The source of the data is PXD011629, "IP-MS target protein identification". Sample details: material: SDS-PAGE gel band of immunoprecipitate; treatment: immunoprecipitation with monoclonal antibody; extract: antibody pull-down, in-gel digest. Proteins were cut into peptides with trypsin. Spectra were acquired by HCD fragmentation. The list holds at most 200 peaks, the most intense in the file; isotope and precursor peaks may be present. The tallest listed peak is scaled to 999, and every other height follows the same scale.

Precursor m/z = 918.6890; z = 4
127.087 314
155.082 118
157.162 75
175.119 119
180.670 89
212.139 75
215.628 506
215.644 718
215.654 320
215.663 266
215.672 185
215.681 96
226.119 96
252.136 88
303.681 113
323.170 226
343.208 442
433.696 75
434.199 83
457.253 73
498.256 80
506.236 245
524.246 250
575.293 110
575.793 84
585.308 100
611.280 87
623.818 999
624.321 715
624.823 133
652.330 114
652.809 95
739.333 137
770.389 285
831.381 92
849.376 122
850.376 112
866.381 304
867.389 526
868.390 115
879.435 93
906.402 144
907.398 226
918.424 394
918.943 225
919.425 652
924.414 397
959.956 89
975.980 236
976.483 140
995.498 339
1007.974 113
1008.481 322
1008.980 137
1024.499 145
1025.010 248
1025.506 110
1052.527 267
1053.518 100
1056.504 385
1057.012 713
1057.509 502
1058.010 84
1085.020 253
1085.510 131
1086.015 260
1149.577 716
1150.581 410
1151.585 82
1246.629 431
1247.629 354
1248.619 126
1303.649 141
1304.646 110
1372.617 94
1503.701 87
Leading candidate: GPPGSQSQQGPPQGSLGPPPQGGM[+15.9949]QGPPGPQGQQNPAR [99%]
Molecular formula: C153H239N51O53S
Calculated monoisotopic mass: 3670.7295 Da
Backbone bonds with an ion: 20 of 37
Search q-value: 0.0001
Source protein: pre-mRNA 3' end processing protein WDR33 (WDR33, Q9C0J8)
Position in protein: 854-891
Observed mass: 3670.727 Da
Order not shown by the fragments: G1-P2, G4-Q6, P11-L16, P19-Q25, P30-Q31, G32-Q33, P36-A37
Peak identities: 175.119 y(1); 343.208 y(3); 457.253 y(4); 585.308 y(5); 770.389 y(7); 995.498 y(9); 498.256 y(9)^2; 1052.527 y(10); 1149.577 y(11); 575.293 y(11)^2; 1246.629 y(12); 623.818 y(12)^2; 1303.649 y(13); 652.330 y(13)^2; 1007.974 y(20)^2; 1056.504 y(21)^2; 1085.020 y(22)^2; 155.082 b(2); 252.136 b(3); 524.246 b(6); 611.280 b(7); 739.333 b(8); 867.389 b(9); 924.414 b(10); 1503.701 b(16); 975.980 y(20)-CH4SO^2; 506.236 b(6)-H2O; 849.376 b(9)-H2O; 906.402 b(10)-H2O; 907.398 b(10)-NH3; 1372.617 b(15)-H2O; 127.087 a(2); 226.119 internal-PQ; 323.170 internal-PPQ; 575.793 y(11)^2 iso1; 624.321 y(12)^2 iso1; 624.823 y(12)^2 iso2; 850.376 b(9)-H2O iso1; 868.390 b(9) iso1; 976.483 y(20)-CH4SO^2 iso1; 1057.012 y(21)^2 iso1; 1057.509 y(21)^2 iso2; 1058.010 y(21)^2 iso3; 1150.581 y(11) iso1; 1151.585 y(11) iso2; 1247.629 y(12) iso1; 1304.646 y(13) iso1